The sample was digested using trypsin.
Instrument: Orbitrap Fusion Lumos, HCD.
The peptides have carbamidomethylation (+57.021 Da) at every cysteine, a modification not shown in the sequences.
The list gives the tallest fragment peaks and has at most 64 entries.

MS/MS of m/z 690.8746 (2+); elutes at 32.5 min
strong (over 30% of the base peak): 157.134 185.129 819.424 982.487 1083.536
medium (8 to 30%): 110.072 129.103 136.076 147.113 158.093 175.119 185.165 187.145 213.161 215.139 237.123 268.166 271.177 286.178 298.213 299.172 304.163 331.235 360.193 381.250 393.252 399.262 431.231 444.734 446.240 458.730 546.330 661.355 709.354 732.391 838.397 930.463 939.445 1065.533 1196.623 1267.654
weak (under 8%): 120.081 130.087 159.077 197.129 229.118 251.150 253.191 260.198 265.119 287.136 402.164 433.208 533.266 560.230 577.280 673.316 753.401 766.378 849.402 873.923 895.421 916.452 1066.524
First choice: no peptide assigned
Observed mass: 1379.735 Da